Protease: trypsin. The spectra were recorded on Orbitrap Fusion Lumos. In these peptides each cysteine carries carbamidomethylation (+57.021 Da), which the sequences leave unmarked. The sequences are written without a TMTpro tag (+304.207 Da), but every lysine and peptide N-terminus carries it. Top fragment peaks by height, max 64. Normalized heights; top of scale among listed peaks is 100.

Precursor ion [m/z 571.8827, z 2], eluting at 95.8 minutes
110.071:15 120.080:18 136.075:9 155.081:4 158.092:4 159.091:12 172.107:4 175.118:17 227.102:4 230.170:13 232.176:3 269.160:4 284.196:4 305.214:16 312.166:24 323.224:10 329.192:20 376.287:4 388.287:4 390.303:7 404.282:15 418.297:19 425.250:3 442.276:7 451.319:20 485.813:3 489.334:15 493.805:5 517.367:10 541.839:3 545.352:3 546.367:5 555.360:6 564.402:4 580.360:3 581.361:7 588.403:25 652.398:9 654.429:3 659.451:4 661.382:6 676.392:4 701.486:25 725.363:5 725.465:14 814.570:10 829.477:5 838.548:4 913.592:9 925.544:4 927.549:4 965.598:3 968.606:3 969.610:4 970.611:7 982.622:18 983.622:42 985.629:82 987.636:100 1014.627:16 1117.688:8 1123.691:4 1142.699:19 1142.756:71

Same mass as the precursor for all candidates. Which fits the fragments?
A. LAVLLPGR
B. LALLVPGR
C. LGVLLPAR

LAVLLPGR, choice A.

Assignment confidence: confident, 99%
Ions assigned: y1-NH3 158.092 | y1 175.118 | internal AVL 284.196 | intact tag 305.214 | y3-NH3 312.166 | y3 329.192 | a1 390.303 | b1 418.297 | y4-NH3 425.250 | y4 442.276 | b2 489.334 | y5 555.360 | b3 588.403 | y6 654.429 | b4 701.486 | y7 725.465 | b5 814.570 | p 1142.756